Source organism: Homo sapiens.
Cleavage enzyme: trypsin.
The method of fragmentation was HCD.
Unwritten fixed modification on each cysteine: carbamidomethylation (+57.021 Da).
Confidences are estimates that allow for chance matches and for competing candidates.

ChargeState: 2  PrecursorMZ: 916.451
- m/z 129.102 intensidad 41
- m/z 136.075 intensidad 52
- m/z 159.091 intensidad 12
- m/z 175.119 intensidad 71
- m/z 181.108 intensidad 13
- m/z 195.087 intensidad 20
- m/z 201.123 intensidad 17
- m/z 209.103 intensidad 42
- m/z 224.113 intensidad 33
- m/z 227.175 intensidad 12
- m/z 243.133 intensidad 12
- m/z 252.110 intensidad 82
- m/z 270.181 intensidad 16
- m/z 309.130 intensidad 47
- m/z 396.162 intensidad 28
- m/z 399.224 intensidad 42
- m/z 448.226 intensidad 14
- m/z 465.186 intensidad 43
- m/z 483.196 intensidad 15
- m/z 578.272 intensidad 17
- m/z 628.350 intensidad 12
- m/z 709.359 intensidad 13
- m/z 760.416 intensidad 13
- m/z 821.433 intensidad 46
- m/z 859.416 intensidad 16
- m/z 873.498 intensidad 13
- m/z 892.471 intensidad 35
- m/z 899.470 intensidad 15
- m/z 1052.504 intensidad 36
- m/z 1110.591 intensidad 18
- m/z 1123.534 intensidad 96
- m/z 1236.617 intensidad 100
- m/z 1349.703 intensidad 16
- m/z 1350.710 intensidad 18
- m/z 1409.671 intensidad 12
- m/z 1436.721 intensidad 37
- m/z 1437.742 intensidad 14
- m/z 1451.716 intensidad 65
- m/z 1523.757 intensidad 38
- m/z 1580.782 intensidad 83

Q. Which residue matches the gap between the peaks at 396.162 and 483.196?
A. Measured gap 87.034 versus residue mass 87.032: a match to serine (S).

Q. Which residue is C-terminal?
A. Arginine, written R.

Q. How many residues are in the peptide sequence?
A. Residues: 16.

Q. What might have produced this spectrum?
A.
  (+43.01)-AHGSSILACAPLYSWR - 0.99

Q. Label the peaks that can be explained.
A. 136.075 is immonium Y; 159.091 is immonium W; 175.119 is y1; 195.087 is internal HG; 201.123 is internal SI; 224.113 is a2; 227.175 is internal IL; 252.110 is b2; 309.130 is b3; 396.162 is b4; 448.226 is y3; 465.186 is b5-H2O; 483.196 is b5; 578.272 is b6-H2O; 709.359 is b7; 821.433 is y6; 859.416 is y15^2+; 892.471 is y7; 1052.504 is y8; 1123.534 is y9; 1236.617 is y10; 1349.703 is y11; 1350.710 is y11 iso1; 1436.721 is y12; 1523.757 is y13; 1580.782 is y14

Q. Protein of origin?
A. Integrin alpha-5 (ITGA5, P08648), residues 148 to 163.